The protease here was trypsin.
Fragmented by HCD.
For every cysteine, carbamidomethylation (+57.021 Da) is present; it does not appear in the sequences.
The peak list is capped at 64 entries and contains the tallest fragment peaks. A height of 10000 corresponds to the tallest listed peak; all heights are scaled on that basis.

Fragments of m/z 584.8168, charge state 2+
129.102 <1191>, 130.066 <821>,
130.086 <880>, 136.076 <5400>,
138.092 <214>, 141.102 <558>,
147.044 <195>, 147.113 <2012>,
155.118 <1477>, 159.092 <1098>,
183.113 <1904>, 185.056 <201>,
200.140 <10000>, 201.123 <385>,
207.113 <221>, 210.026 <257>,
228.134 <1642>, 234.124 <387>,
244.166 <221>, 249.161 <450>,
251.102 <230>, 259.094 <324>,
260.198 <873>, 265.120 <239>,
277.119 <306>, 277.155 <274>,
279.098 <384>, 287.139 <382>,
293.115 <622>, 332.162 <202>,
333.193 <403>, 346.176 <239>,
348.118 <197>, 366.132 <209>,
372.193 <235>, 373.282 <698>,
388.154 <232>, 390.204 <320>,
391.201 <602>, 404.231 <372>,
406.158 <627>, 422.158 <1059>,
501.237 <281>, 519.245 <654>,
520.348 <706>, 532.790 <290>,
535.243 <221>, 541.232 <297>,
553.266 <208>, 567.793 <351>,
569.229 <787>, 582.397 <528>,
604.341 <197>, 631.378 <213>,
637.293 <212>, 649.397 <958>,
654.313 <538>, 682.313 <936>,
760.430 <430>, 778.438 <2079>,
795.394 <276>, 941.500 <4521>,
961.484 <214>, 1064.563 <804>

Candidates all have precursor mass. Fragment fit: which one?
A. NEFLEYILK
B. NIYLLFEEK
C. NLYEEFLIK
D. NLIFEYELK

NLYEEFLIK, choice C. Matches among the b and y ions: 4 for A, 5 for B, 9 for C and 4 for D.

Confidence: 99%
Peak labels: y1-H2O = 129.102, y1-NH3 = 130.086, Y immonium = 136.076, y1 = 147.113, a2 = 200.140, b2 = 228.134, internal-LY-CO = 249.161, internal-EE = 259.094, y2 = 260.198, internal-YE-CO = 265.120, internal-EF = 277.119, internal-LY = 277.155, internal-YE = 293.115, internal-EFL-H2O = 372.193, y3 = 373.282, internal-EFL = 390.204, b3 = 391.201, internal-YEE = 422.158, internal-EEFL = 519.245, y4 = 520.348, internal-LYEE = 535.243, internal-YEEF = 569.229, y5-H2O = 631.378, y5 = 649.397, y6-H2O = 760.430, y6 = 778.438, y7 = 941.500